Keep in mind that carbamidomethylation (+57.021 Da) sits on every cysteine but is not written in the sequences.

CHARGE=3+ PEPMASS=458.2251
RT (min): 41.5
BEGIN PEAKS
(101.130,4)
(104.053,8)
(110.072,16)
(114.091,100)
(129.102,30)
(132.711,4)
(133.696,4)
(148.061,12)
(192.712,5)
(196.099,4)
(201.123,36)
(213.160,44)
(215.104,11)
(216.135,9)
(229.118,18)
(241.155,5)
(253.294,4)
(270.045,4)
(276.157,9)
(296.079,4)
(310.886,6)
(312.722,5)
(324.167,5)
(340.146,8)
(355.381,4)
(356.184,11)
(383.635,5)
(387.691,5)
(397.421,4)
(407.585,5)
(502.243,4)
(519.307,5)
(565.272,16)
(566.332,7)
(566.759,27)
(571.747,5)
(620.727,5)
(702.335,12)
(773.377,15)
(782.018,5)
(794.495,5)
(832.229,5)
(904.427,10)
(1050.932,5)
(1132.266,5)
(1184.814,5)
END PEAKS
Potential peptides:
- (+42.01)-VVDLMAHMASKE | near certain
Elemental formula: C58H97N15O19S2
Theoretical neutral mass: 1371.6527 Da
Bond coverage: 7 of 11
From protein: Glyceraldehyde-3-phosphate dehydrogenase (GAPDH, P04406)
Neutral mass: 1371.653 Da
Ion assignments:
BEGIN PEAKS
(101.130,4) [?]
(104.053,8) [M immonium]
(110.072,16) [H immonium]
(114.091,100) [a1]
(129.102,30) [?]
(132.711,4) [?]
(133.696,4) [?]
(148.061,12) [y1]
(192.712,5) [?]
(196.099,4) [?]
(201.123,36) [internal-DL-28]
(213.160,44) [a2]
(215.104,11) [internal-VD]
(216.135,9) [internal-SK]
(229.118,18) [internal-DL]
(241.155,5) [b2]
(253.294,4) [?]
(270.045,4) [?]
(276.157,9) [y2]
(296.079,4) [?]
(310.886,6) [?]
(312.722,5) [?]
(324.167,5) [?]
(340.146,8) [internal-MAH]
(355.381,4) [?]
(356.184,11) [b3]
(383.635,5) [?]
(387.691,5) [?]
(397.421,4) [?]
(407.585,5) [?]
(502.243,4) [?]
(519.307,5) [?]
(565.272,16) [y5]
(566.332,7) [?]
(566.759,27) [y10^2]
(571.747,5) [?]
(620.727,5) [?]
(702.335,12) [y6]
(773.377,15) [y7]
(782.018,5) [?]
(794.495,5) [?]
(832.229,5) [?]
(904.427,10) [?]
(1050.932,5) [?]
(1132.266,5) [?]
(1184.814,5) [?]
END PEAKS

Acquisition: Material from Homo sapiens was analysed. MS2 fragmentation method: HCD.